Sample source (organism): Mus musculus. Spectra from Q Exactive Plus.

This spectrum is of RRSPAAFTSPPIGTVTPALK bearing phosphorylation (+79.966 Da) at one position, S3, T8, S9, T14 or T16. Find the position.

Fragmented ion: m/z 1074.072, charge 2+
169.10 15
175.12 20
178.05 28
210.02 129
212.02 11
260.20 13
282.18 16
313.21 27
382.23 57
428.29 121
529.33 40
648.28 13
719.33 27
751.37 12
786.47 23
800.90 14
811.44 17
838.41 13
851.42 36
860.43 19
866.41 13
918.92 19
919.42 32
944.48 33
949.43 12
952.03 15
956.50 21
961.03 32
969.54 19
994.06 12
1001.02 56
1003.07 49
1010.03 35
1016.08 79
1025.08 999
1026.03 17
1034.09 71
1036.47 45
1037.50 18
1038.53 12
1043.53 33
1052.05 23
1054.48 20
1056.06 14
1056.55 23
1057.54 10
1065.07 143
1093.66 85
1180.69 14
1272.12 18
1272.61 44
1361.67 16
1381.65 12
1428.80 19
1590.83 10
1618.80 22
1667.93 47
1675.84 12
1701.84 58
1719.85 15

RRS[Phospho]PAAFTSPPIGTVTPALK, modified at S3. It is S3, and not T8, that fits b6 at 719.33, y14 at 1428.80 and y17 at 1667.93. The assignment to S3 agrees with b6 at 719.33, y14 at 1428.80 and y17 at 1667.93, while the assignment to S9 does not. The site that agrees with b6 at 719.33, y11 at 1093.66 and y17 at 1667.93 is S3 and not T14.

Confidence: confident
Peak identities: internal-PA = 169.10 | y2 = 260.20 | internal-PAL = 282.18 | b2 = 313.21 | b3-H3PO4 = 382.23 | y4 = 428.29 | y5 = 529.33 | b6 = 719.33 | b14-H2O++ = 751.37 | y8 = 786.47 | b15-H2O++ = 800.90 | b16-H3PO4++ = 811.44 | a7 = 838.41 | b16-H2O++ = 851.42 | b16++ = 860.43 | b7 = 866.41 | b18++ = 944.48 | b8-H2O = 949.43 | b19-H3PO4++ = 952.03 | b9-H3PO4 = 956.50 | b19++ = 1001.02 | p-H3PO4++ = 1025.08 | b9-H2O = 1036.47 | b9 = 1054.48 | p-H2O++ = 1065.07 | y11 = 1093.66 | y12 = 1180.69 | b12 = 1361.67 | y14 = 1428.80 | b15 = 1618.80 | y17 = 1667.93 | b16-H2O = 1701.84 | b16 = 1719.85